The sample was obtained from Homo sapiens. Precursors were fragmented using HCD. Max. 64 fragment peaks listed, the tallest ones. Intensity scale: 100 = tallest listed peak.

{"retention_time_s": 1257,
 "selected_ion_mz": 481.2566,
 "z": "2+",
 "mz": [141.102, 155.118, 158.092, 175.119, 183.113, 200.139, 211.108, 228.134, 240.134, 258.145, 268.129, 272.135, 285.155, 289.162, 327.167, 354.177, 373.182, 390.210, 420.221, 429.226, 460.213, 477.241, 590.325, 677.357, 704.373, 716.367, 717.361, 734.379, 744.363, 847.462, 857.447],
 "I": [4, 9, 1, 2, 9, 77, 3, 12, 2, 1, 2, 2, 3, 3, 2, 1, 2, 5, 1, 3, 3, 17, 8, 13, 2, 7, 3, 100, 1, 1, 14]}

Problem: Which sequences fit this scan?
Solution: NIGSLSTGGR
Est. probability: 99%

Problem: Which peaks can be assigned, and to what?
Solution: 175.119 (y1 +R); 289.162 (y3 +GG); 390.210 (y4 +T); 477.241 (y5 +S); 590.325 (y6 +L); 677.357 (y7 +S); 734.379 (y8 +G); 847.462 (y9 +I); 228.134 (b2 +NI); 285.155 (b3 +G); 158.092 (y1-NH3); 272.135 (y3-NH3); 373.182 (y4-NH3); 460.213 (y5-NH3); 716.367 (y8-H2O); 211.108 (b2-NH3); 268.129 (b3-NH3); 354.177 (b4-H2O); 200.139 (a2); 240.134 (internal-IGS-H2O); 258.145 (internal-IGS)

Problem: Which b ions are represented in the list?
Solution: b2 and b3.

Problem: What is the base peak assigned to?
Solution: The peak at m/z 734.379 belongs to y8, i.e. the last 8 residues (GSLSTGGR), charge 1+.